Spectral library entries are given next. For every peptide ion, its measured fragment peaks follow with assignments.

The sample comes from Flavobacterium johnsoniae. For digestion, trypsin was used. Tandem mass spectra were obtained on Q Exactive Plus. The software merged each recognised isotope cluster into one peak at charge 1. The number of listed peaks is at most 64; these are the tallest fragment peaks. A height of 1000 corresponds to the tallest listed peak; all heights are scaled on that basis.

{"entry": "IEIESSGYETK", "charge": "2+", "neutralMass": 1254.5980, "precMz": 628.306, "peak_list": [[87.100, 58], [102.055, 52, "E immonium"], [120.081, 18], [129.102, 46, "y1-H2O"], [130.087, 25, "y1-NH3"], [130.098, 17], [136.076, 41, "Y immonium"], [142.123, 21], [147.113, 61, "y1"], [171.113, 20], [175.119, 19], [185.128, 21], [185.166, 116], [187.144, 76], [197.129, 98], [212.103, 80], [213.160, 61], [215.139, 853, "a2"], [225.123, 36, "b2-H2O"], [230.150, 32, "y2-H2O"], [243.134, 1000, "b2"], [248.161, 111, "y2"], [255.145, 129], [272.172, 51], [286.176, 19], [293.113, 17, "internal YE"], [310.212, 43], [339.202, 25], [354.165, 17], [356.219, 28, "b3"], [359.194, 40, "y3-H2O"], [377.203, 70, "y3"], [433.740, 32], [455.265, 18], [457.277, 63], [489.281, 24], [506.187, 29], [524.195, 31], [540.268, 25, "y4"], [593.341, 25], [597.289, 90, "y5"], [611.211, 35], [611.356, 20], [653.240, 18], [684.320, 178, "y6"], [705.353, 67], [729.390, 58], [753.340, 18, "y7-H2O"], [771.353, 583, "y7"], [804.423, 16], [842.508, 26], [858.432, 59], [861.443, 34], [882.383, 91, "y8-H2O"], [900.392, 473, "y8"], [929.470, 67], [975.482, 44], [995.460, 31, "y9-H2O"], [1013.479, 905, "y9"], [1029.488, 18], [1042.545, 38], [1046.526, 129], [1124.511, 38, "y10-H2O"], [1142.523, 179, "y10"]]}
Est. probability: 99%

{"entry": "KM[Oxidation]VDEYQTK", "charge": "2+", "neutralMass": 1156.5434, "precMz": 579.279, "peak_list": [[84.045, 92, "E-H2O immonium"], [84.081, 861, "K-NH3 immonium"], [91.058, 318], [94.151, 40], [97.754, 72], [101.071, 79, "Q immonium"], [101.108, 51, "a1"], [129.102, 989, "y1-H2O"], [130.086, 80, "y1-NH3"], [136.076, 132, "Y immonium"], [143.842, 40], [147.113, 242, "y1"], [149.045, 336], [167.055, 567], [168.055, 40], [195.112, 108], [212.139, 182, "b2-CH4SO"], [212.795, 66], [221.084, 86], [239.095, 298], [241.092, 104], [248.160, 241, "y2"], [259.110, 53, "b2-NH3"], [276.137, 43, "b2"], [285.009, 233], [287.005, 119], [292.130, 43], [299.059, 632], [331.181, 44], [355.069, 968], [357.067, 1000], [359.027, 111], [375.076, 68], [376.215, 80, "y3"], [418.992, 280], [426.229, 46], [458.967, 66], [475.001, 390], [530.247, 50], [561.763, 58], [570.764, 198, "precursor-NH3++"], [619.276, 53, "b5"], [668.322, 63, "y5"], [677.345, 44], [782.331, 93, "b6"], [783.345, 246, "y6"], [854.367, 45], [882.417, 525, "y7"], [948.427, 54], [965.457, 278, "y8-CH4SO"], [966.448, 123], [1029.455, 317, "y8"], [1076.534, 378], [1093.549, 777], [1154.628, 63], [1157.549, 889, "precursor"]]}
Est. probability: 99%